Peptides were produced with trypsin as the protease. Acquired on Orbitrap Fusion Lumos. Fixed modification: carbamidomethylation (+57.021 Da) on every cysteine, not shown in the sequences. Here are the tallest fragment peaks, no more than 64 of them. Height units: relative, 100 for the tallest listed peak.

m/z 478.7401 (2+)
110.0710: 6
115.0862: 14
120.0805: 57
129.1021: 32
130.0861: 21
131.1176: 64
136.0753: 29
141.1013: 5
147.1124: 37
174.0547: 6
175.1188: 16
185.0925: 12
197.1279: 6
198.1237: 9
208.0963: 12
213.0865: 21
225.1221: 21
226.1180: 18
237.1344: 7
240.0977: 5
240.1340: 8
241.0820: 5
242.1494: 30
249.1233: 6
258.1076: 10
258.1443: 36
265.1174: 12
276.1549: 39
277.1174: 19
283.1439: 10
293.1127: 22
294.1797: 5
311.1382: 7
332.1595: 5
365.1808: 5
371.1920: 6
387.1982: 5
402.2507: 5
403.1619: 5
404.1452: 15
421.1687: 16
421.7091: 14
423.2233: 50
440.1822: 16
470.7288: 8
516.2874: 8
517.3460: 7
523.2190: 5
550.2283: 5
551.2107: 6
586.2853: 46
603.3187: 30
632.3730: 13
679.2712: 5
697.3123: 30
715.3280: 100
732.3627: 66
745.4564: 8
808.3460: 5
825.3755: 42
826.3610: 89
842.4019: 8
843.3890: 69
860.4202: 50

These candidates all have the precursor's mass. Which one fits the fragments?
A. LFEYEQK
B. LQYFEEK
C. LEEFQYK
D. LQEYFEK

D; LQEYFEK.

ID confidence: 99%
Fragment assignments: Imm-F 120.0805, y1-H2O 129.1021, y1-NH3 130.0861, Imm-Y 136.0753, y1 147.1124, b2-NH3 225.1221, QE-H2O internal 240.0977, b2 242.1494, FE-CO internal 249.1233, QE internal 258.1076, y2-H2O 258.1443, EY-CO internal 265.1174, y2 276.1549, FE internal 277.1174, YF-CO internal 283.1439, EY internal 293.1127, YF internal 311.1382, b3 371.1920, QEY-H2O internal 403.1619, QEY internal 421.1687, y3 423.2233, EYF internal 440.1822, y4 586.2853, y5-H2O 697.3123, y5 715.3280, y6-H2O 825.3755, y6-NH3 826.3610, y6 843.3890